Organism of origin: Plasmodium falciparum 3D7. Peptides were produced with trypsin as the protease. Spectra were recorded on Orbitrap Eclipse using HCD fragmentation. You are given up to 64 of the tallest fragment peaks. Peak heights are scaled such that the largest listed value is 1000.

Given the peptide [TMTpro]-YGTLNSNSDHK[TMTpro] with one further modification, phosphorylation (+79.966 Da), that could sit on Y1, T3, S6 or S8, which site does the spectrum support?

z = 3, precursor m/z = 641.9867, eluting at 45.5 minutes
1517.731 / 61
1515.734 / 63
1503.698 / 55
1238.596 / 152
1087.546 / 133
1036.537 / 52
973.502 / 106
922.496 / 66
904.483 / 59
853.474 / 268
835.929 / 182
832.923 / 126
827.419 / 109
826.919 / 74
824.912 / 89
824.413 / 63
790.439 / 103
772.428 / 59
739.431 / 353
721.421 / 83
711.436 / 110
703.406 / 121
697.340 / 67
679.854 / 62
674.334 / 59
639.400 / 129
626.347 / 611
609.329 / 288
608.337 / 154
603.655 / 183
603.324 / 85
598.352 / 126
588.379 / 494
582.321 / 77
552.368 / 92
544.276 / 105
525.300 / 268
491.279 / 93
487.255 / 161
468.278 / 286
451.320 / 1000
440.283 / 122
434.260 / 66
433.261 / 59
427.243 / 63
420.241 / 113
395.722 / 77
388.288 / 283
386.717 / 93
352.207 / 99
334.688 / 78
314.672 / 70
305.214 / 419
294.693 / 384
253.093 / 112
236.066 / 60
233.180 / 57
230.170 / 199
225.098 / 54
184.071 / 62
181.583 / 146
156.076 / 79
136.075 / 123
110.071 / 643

With the modification on S6 there is a fit to y4 2+ at 395.722, y4 at 790.439 and y5 at 904.483; with it on S8 there is not. The observation of b3 at 626.347, b4 at 739.431 and b5 at 853.474 is consistent with S6 and inconsistent with T3. Checked against b1 at 468.278, b3 at 626.347 and b4 at 739.431: S6 fits, no fit for Y1. Position of the modification: S6. Written out: [TMTpro]-YGTLNS[Phospho]NSDHK[TMTpro].

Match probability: 0.99
Peak identities: [(451.320, "y1"), (588.379, "y2"), (294.693, "y2 2+"), (703.406, "y3"), (352.207, "y3 2+"), (790.439, "y4"), (395.722, "y4 2+"), (904.483, "y5"), (468.278, "b1"), (525.300, "b2"), (626.347, "b3"), (739.431, "b4"), (853.474, "b5"), (772.428, "y4-H2O"), (386.717, "y4-H2O 2+"), (973.502, "y6-H3PO4"), (487.255, "y6-H3PO4 2+"), (1087.546, "y7-H3PO4"), (544.276, "y7-H3PO4 2+"), (679.854, "y10-H3PO4 2+"), (608.337, "b3-H2O"), (721.421, "b4-H2O"), (922.496, "b6-H3PO4"), (1036.537, "b7-H3PO4"), (1238.596, "b9-H3PO4"), (440.283, "a1"), (598.352, "a3"), (711.436, "a4"), (609.329, "parent-H3PO4 3+"), (225.098, "internal-DH-CO"), (253.093, "internal-DH"), (110.071, "Imm-H"), (136.075, "Imm-Y"), (305.214, "tag ion")]